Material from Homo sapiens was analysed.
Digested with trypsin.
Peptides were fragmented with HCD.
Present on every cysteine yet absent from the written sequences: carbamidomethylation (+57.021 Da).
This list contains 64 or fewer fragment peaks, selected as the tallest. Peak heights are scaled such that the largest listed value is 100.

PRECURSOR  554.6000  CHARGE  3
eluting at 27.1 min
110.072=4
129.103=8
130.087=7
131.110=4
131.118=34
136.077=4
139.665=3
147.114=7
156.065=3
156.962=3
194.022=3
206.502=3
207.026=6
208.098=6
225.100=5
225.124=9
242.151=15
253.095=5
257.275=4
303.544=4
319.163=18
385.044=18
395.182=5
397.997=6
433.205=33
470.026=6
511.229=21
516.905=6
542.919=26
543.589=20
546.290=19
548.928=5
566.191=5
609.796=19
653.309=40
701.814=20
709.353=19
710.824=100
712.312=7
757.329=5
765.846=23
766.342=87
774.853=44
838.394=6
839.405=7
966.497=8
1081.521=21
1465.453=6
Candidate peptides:
1. LQDSHDKEYINGDK, 99%
Modifications: none
Molecular formula: C70H108N20O27
Mass error: +5.3 ppm
Cleavages seen: 12 of 13
Protein match: SWI/SNF-related matrix-associated actin-dependent regulator of chromatin subfamily D member 3 (SMARCD3, Q6STE5)
Protein's organism: Homo sapiens
Order not fixed by the main ion series: G12-D13
Annotated peaks:
* 110.072 = H immonium
* 129.103 = y1-H2O
* 130.087 = y1-NH3
* 136.077 = Y immonium
* 147.114 = y1
* 208.098 = y4-H2O 2+
* 225.100 = internal-SH
* 225.124 = b2-NH3
* 242.151 = b2
* 253.095 = internal-HD
* 319.163 = y3
* 433.205 = y4
* 516.905 = y13 3+
* 546.290 = y5
* 548.928 = precursor-NH3 3+
* 609.796 = y10 2+
* 653.309 = y11 2+
* 701.814 = y12-H2O 2+
* 709.353 = y6
* 710.824 = y12 2+
* 765.846 = y13-H2O 2+
* 766.342 = y13-NH3 2+
* 774.853 = y13 2+
* 838.394 = y7
* 966.497 = y8
* 1081.521 = y9